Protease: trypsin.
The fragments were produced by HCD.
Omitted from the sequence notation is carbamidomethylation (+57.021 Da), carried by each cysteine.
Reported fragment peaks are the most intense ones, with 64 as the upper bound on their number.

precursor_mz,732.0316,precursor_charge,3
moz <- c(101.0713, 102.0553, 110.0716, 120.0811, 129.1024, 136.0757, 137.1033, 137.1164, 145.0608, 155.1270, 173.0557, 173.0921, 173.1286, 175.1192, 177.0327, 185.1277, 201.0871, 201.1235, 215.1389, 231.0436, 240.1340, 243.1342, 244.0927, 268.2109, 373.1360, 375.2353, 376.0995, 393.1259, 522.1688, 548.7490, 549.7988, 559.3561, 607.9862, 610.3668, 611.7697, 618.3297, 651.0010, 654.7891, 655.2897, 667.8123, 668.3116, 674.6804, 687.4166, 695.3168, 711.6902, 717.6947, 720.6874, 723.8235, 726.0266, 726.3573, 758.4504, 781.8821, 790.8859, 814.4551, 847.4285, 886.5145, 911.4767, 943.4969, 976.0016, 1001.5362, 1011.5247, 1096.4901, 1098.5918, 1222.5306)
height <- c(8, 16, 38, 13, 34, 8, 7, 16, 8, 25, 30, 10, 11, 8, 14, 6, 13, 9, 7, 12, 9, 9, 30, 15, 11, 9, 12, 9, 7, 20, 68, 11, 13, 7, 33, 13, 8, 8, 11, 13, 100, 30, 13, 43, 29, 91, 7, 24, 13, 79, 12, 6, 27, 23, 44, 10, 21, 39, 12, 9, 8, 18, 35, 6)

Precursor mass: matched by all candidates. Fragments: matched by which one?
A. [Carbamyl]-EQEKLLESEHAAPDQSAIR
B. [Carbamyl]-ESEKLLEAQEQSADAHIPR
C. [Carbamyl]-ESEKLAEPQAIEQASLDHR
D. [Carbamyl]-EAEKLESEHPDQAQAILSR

The answer is D, [Carbamyl]-EAEKLESEHPDQAQAILSR.

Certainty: high, 99%
Explained peaks: 101.0713 -> Imm-Q, 102.0553 -> Imm-E, 110.0716 -> Imm-H, 145.0608 -> a1, 173.0557 -> b1, 173.0921 -> int. AE-CO, 173.1286 -> int. LS-CO, 175.1192 -> y1, 185.1277 -> int. AI, 201.0871 -> int. AE, 201.1235 -> int. LS, 215.1389 -> int. LE-CO, 243.1342 -> int. LE, 244.0927 -> b2, 373.1360 -> b3, 375.2353 -> y3, 548.7490 -> b9++, 549.7988 -> y10++, 559.3561 -> y5, 607.9862 -> y16+++, 618.3297 -> y11++, 651.0010 -> y17+++, 654.7891 -> b11++, 655.2897 -> b11++ isotope, 674.6804 -> y18+++, 687.4166 -> y6, 726.0266 -> precursor-H2O+++, 758.4504 -> y7, 781.8821 -> y14-H2O++, 790.8859 -> y14++, 847.4285 -> y15++, 886.5145 -> y8, 911.4767 -> y16++, 976.0016 -> y17++, 1001.5362 -> y9, 1011.5247 -> y18++, 1096.4901 -> b9, 1098.5918 -> y10